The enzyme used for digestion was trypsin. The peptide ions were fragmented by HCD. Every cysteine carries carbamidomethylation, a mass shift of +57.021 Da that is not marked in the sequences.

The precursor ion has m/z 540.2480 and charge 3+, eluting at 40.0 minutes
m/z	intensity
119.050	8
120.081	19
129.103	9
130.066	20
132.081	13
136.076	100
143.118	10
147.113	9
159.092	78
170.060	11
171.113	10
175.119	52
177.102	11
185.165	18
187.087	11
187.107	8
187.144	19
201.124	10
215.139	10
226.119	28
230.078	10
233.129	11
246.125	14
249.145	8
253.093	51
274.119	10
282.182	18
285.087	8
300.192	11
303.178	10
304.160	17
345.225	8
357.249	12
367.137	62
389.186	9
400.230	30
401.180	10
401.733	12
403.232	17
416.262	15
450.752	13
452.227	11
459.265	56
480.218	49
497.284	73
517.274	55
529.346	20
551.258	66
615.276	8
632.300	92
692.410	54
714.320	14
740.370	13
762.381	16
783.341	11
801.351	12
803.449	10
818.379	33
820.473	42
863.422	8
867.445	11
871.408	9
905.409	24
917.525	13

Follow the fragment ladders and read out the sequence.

From precursor m/z 540.2480 and charge 3+, the neutral mass comes to 1617.722 Da.

y series, read from the C-terminus, starting from water plus a proton (19.018):
y1 175.119: +156.101 = R
y2 304.160: +129.041 = E
y3 403.232: +99.072 = V
y4 517.274: +114.042 = N
y5 632.300: +115.026 = D
y6 818.379: +186.079 = W
y7 905.409: +87.030 = S
Remainder from the last y ion to MH+: 713.32 = a gap of unknown composition

b fragments, read from the N-terminus, starting with one proton (1.007):
b2 253.093: +252.086 = a gap, perhaps D + H
b3 367.137: +114.044 = N
b4 480.218: +113.081 = L/I
b5 551.258: +71.040 = A
b6 714.320: +163.062 = Y
b7 801.351: +87.031 = S

Reading, N- to C-terminus: <gap 252.086>NLAYSWDNVER (unresolved stretches are given as masses). Read L as L or I.

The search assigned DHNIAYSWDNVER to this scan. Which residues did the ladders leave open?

252.086 = DH (calculated 252.086)
Calculated mass 1617.717 Da; observed 1617.722 Da.

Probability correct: 99%
Fragment assignments: 175.119 (y1); 304.160 (y2); 403.232 (y3); 517.274 (y4); 632.300 (y5); 818.379 (y6); 905.409 (y7); 253.093 (b2); 367.137 (b3); 480.218 (b4); 551.258 (b5); 714.320 (b6); 801.351 (b7); 401.180 (b7++); 615.276 (y5-NH3); 783.341 (b7-H2O); 452.227 (a4); 230.078 (DN internal); 246.125 (SW-CO internal); 274.119 (SW internal); 136.076 (imm(Y)); 159.092 (imm(W))
Probable second peptide in the scan: VSLVYGQMNEPPGAR, 3+, precursor 539.94. Ions: 187.107 (b2); 300.192 (b3); 303.178 (y3); 400.230 (y4); 497.284 (y5); 740.370 (y7); 871.408 (y8)